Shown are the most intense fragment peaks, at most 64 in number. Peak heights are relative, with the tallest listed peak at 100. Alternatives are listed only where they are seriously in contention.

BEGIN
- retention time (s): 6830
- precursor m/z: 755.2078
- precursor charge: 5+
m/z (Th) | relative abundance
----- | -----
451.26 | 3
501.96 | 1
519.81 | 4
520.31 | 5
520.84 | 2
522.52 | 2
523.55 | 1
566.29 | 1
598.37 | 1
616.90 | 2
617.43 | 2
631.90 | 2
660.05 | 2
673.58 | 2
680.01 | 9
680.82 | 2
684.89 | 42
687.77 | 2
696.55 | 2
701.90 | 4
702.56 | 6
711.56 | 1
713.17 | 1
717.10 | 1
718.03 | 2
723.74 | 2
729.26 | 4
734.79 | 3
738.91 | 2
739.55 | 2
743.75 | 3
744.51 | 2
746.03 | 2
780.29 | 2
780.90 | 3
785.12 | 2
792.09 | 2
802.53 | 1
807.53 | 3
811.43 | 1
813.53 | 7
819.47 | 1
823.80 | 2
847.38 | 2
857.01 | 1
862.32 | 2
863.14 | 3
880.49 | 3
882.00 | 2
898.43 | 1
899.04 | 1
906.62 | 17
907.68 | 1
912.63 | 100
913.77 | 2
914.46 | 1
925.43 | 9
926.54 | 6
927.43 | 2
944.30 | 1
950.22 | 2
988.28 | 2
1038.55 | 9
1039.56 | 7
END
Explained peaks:
451.26	y1
912.63	y23³⁺
925.43	b5
1038.55	b6
906.62	y23-NH3³⁺ or y23-H2O³⁺
926.54	b5 M+1
1039.56	b6 M+1
Candidates, best first: {"[+304.2071]-LDYDNIPTVVFSHPPIGTVGLTEDEAVHK[+304.2071]": 0.90}
Elemental formula: C159[13C]14H269N37[15N]4O52; Mass error: +0.3 ppm; Matched intensity: 47%; Cleavages seen: 3 of 28; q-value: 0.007; Protein: Glutathione reductase, mitochondrial (Gsr, P47791); Protein's organism: Mus musculus; Residues the ladder does not order: L1-N5, P7-H28

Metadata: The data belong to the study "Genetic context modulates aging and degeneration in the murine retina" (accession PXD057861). The sample was sourced from Mus musculus. Half retinas extracted in methanol:acetonitrile:water, protein pellets resolubilized, reduced, alkylated, trypsin digested, C18 cleaned, TMTpro 16-plex labelled with pooled carrier; nanoLC 180 min on Orbitrap Eclipse with FAIMS, SPS MS3 real-time search, positive mode. Sample conditions: material: retina; mixed conditions: nine mouse strains at 4, 12 and 18 months, both sexes, plus pooled carrier channel. Cleaved with trypsin. Which instrument and fragmentation? Orbitrap Eclipse and CID. Fragments were measured at unit resolution, so match them within 0.5 m/z.